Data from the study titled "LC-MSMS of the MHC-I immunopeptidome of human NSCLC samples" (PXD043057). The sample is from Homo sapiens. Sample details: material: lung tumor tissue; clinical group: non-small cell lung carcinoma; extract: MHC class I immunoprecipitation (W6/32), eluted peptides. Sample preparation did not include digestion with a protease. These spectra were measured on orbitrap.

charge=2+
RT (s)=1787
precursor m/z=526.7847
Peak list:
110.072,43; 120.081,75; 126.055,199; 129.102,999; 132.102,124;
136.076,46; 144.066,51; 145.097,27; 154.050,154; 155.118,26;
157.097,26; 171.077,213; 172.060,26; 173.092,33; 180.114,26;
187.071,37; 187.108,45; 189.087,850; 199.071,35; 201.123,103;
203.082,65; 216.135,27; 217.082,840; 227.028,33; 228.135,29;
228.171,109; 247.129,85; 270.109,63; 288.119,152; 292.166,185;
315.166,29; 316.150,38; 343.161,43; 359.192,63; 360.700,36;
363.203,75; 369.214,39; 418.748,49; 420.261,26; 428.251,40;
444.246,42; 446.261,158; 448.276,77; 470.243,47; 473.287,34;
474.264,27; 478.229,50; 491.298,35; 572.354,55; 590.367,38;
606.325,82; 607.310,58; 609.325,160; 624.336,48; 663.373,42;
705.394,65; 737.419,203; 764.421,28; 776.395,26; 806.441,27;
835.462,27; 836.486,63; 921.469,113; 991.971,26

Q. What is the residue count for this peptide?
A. The peptide is 9 residues long.

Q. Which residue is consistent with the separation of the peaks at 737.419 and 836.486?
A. Taking the difference yields 99.067, in agreement with valine (V), residue mass 99.068.

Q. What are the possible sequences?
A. SEVKYKADL
Chance of being right: 0.99

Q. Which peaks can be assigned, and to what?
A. 132.102: y1; 136.076: imm. Y; 187.071: int(AD); 189.087: a2; 199.071: b2-18; 217.082: b2; 228.171: int(VK); 247.129: y2; 292.166: int(KY); 315.166: int(KAD); 316.150: b3; 360.700: y6-17^2; 363.203: int(YKA); 369.214: y6^2; 418.748: y7^2; 420.261: int(KYK); 428.251: y4-18; 444.246: b4; 446.261: y4; 474.264: y8-18^2; 478.229: int(YKAD); 491.298: int(KYKA); 607.310: b5; 609.325: y5; 737.419: y6; 806.441: b7; 836.486: y7; 921.469: b8

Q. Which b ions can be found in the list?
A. b2, b3, b4, b5, b7 and b8.